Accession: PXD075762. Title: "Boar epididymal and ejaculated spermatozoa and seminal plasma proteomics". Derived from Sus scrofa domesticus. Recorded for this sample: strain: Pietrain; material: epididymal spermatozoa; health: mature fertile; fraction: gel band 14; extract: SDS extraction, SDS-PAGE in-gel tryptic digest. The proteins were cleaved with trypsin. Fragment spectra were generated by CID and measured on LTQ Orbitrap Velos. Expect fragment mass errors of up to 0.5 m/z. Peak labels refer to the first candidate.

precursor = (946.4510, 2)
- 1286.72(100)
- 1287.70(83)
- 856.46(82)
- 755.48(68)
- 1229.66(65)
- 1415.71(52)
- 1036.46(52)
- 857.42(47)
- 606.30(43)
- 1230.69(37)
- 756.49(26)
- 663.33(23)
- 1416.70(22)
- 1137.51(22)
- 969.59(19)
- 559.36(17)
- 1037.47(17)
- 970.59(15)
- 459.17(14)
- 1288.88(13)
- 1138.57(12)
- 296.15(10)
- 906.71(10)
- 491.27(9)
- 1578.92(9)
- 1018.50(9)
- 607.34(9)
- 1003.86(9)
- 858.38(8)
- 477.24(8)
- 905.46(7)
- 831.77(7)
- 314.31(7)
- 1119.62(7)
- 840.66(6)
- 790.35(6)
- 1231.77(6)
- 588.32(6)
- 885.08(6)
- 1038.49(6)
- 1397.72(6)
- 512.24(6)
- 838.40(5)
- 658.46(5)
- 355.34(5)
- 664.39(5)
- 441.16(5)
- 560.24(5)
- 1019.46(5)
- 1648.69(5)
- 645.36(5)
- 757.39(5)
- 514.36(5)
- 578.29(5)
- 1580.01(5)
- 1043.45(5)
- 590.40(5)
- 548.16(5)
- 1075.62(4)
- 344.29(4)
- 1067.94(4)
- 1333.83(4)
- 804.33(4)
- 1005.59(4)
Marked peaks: 559.36 [y5]; 658.46 [y6]; 755.48 [y7]; 856.46 [y8]; 969.59 [y9]; 1229.66 [y11]; 1286.72 [y12]; 1415.71 [y13]; 1578.92 [y14]; 840.66 [y15^2+]; 314.31 [b3]; 477.24 [b4]; 606.30 [b5]; 663.33 [b6]; 1036.46 [b9]; 1137.51 [b10]; 1333.83 [b12]; 1648.69 [b15]; 355.34 [y3-18]; 838.40 [y8-18]; 1397.72 [y13-18]; 296.15 [b3-18]; 459.17 [b4-18]; 588.32 [b5-18]; 645.36 [b6-18]; 905.46 [b8-18]; 1018.50 [b9-18]; 1119.62 [b10-18]; 578.29 [a5]; 560.24 [y5 isotope]; 607.34 [b5 isotope]; 664.39 [b6 isotope]; 756.49 [y7 isotope]; 857.42 [y8 isotope]; 970.59 [y9 isotope]; 1019.46 [b9-18 isotope]; 1037.47 [b9 isotope]; 1138.57 [b10 isotope]; 1230.69 [y11 isotope]; 1287.70 [y12 isotope]; 1416.70 [y13 isotope]; 1580.01 [y14 isotope]
Suggested sequence: DPTYEGPYITPVGEEPK, very high
Modified residues: none | Explained intensity: 88% | Cleavages seen: 11 of 16 | Order not shown by the fragments: D1-P2, P7-Y8, G13-E15, P16-K17